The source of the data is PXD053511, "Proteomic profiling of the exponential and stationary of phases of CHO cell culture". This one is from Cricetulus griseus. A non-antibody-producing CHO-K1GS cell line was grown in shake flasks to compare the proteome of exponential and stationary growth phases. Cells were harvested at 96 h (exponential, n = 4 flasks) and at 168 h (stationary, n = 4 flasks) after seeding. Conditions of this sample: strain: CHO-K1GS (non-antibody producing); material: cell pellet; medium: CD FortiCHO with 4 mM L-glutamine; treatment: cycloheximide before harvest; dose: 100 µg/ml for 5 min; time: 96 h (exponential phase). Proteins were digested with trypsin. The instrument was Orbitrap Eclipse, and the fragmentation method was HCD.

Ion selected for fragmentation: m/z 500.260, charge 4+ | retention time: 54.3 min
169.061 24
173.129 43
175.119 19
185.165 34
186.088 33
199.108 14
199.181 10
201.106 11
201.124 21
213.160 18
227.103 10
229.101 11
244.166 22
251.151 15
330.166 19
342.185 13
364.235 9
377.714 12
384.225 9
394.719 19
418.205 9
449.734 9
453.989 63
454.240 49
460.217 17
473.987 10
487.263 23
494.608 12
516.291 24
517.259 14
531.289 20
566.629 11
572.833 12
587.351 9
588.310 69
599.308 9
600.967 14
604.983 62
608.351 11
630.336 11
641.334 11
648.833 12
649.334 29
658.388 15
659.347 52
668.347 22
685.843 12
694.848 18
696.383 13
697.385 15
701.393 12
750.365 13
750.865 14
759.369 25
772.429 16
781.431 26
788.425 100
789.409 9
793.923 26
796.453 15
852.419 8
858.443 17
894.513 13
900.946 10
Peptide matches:
1. ANPEDQQALHILHLQDR [confident]
Modifications: none
Chemical formula: C85H136N28O28
Intensity explained: 33%
Bond coverage: 12 of 16
Source protein: Calpain-5 (Capn5, G3I7G1)
Location: 602-618
Residues the ladder does not order: A1-N2, D5-Q7, Q15-D16
Interpreted peaks: b(2)-NH3 = 169.06, y(1) = 175.12, b(2) = 186.09, internal LHI = 364.24, y(3) = 418.21, y(15) 4+ = 453.99, y(15) 4+ isotope = 454.24, y(8) 2+ = 516.29, y(4) = 531.29, y(9) 2+ = 572.83, y(15) 3+ = 604.98, y(10) 2+ = 608.35, y(5) = 668.35, y(6) = 781.43, y(13) 2+ = 793.92, y(14) 2+ = 858.44, y(7) = 894.51